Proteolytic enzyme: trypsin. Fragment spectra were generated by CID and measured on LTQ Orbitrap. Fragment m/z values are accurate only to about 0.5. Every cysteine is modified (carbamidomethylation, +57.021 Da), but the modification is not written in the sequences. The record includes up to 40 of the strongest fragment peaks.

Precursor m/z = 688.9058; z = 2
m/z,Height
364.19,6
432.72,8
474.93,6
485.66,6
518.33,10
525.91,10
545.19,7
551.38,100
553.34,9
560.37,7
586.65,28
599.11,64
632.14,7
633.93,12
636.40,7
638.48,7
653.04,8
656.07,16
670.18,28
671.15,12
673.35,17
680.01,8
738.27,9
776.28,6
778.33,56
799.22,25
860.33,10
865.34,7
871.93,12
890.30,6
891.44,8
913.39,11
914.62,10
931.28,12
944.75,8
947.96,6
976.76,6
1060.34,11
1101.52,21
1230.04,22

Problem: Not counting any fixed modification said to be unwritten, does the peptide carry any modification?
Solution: The answer is no.

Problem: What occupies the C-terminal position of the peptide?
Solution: Lysine, symbol K.

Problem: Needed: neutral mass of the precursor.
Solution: (m/z − 1.00728) × 2 = 1375.797 Da.

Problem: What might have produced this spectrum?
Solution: GFAPLIGSFVAGIK
Posterior probability: 99%
Alternative assignments: n/a

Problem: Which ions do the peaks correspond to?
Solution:
551.38: y11^2+
586.65: y12^2+
599.11: b6
633.93: y6
656.07: b7
778.33: y8
890.30: b9
891.44: y9
1060.34: b11
1101.52: y11

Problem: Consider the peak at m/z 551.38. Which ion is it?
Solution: The ion y11^2+ accounts for m/z 551.38: the last 11 residues (PLIGSFVAGIK), charge 2+.